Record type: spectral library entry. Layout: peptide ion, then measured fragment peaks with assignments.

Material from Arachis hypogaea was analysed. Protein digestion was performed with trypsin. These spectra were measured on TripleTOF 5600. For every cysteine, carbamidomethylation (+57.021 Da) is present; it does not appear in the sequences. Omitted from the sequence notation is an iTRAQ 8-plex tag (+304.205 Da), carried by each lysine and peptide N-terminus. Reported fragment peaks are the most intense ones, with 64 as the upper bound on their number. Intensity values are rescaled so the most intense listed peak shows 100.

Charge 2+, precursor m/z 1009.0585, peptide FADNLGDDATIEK
143.102 36
145.105 44
159.102 20
160.088 24
161.103 25
162.097 24
163.099 25
175.119 20
190.120 20
201.182 48
219.194 44
259.095 44
305.213 40 intact tag
323.224 16
330.133 32
364.253 14
376.256 13
406.257 17
424.282 29 a1
434.246 20
436.257 20
451.327 56 y1
452.281 40 b1
473.213 16
485.260 29
495.311 13
523.327 20 b2
528.199 17
580.366 46 y2
621.352 13
637.361 20
638.316 20
638.354 32 b3
664.338 17
671.345 14
720.449 16
752.384 34 b4
783.395 14 y12^2
794.461 16
812.407 17
838.466 16
865.470 37 b5
866.516 16
890.450 16
978.516 20
980.563 20 y6
999.992 53
1152.591 20 y8
1157.629 17
1204.629 17
1205.093 17
1208.577 16
1261.618 17
1303.632 17
1307.650 18
1325.657 28
1358.693 16
1378.689 17
1379.744 40 y10
1420.665 24 b11-NH3
1438.724 16
1918.040 32
2016.179 100
2017.899 50
Chance of being right: 99%

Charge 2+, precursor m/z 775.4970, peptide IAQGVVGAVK
139.087 1
141.092 2
143.100 2
143.110 1
145.098 2
145.107 2
147.109 2
201.182 9
203.184 3
205.191 2
219.194 7
221.198 2
223.203 2
304.225 2
305.211 6 intact tag
390.299 3 a1
418.290 14 b1
418.308 8
420.234 2
451.319 10 y1
474.269 1
489.334 6 b2
550.374 1
550.398 2
617.395 5 b3
621.407 1
674.404 2 b4
674.431 3
678.448 5 y4
745.482 3
773.468 7 b5
773.501 3
828.505 1
872.540 6 b6
872.579 2
929.580 2 b7
933.605 4 y7
933.641 1
1000.588 2
1000.624 2 b8
1000.659 2
1061.639 1
1061.682 1 y8
1099.676 4 b9
1132.678 5
1132.701 7 y9
1132.725 3
1132.759 2
1244.536 2
1244.604 1
1245.750 3
1245.775 6
1245.800 7
1246.840 1
1329.757 1
1331.781 1
1331.820 3
1331.858 1
1403.875 1
1404.654 1
1405.882 1
1548.775 10
1549.803 3
1549.989 100 precursor
Chance of being right: 99%

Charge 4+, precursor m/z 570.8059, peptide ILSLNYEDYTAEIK
136.074 69 Y immonium
145.105 36
159.093 17
163.103 24
173.089 21
201.180 46
215.121 22
219.185 22
259.090 26
304.222 11
305.210 32 intact tag
349.224 18
362.130 9
376.226 10
380.147 11
390.301 15 a1
392.161 10
408.141 11 internal YED
417.295 10
418.277 39
418.301 48 b1
429.242 9
450.310 18
451.302 43
451.319 100 y1
473.183 13
489.324 40
509.308 10
517.266 13
531.375 50 b2
534.232 11
547.274 11
552.364 9
560.359 51
560.385 24
562.200 9
564.382 20
564.409 31 y2
599.364 9
600.381 22
600.417 22
618.230 10
618.394 18
618.441 13
664.347 15
665.332 19
673.427 15
687.323 10
688.433 11
693.428 18
713.469 9
731.495 13 b4
764.473 13 y4
775.448 9
807.517 11
832.466 10
845.536 40 b5
907.430 25
1008.588 10 b6
1137.642 9 b7
1235.626 10 b8-NH3
1252.626 11
1252.702 10
1253.676 15
Chance of being right: 99%

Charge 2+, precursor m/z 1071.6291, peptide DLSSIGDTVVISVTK
143.101 17
143.110 16
145.105 12
147.108 9
163.101 12
201.180 20
203.185 13
204.086 13
219.195 30
221.192 13
300.192 8 internal TVV
305.205 12
376.249 9
420.238 69 b1
447.283 15
451.310 24 y1
451.329 30
533.308 9
533.336 26
546.355 16
552.339 10
552.366 18 y2
587.820 10
602.346 14 b3-H2O
620.325 17
620.356 10 b3
651.425 16 y3
689.378 20 b4-H2O
707.346 9
707.384 21 b4
707.408 14
738.440 18
738.484 13
802.457 21 b5-H2O
820.449 12
820.492 13
851.510 8
877.502 10 b6
942.477 8
950.627 14 y6
992.490 13
992.519 20 b7
992.546 21
1055.067 17
1055.549 10
1062.597 16
1063.562 13
1075.547 24 b8-H2O
1093.547 9 b8
1093.591 16
1105.670 8
1148.601 9
1150.702 12
1174.605 9 b9-H2O
1192.616 21 b9
1192.667 16
1291.692 30 b10
1291.727 16
1322.752 16
1322.823 17
1404.759 30
1404.855 9
1473.826 18 b12-H2O
2141.152 100
Chance of being right: 99%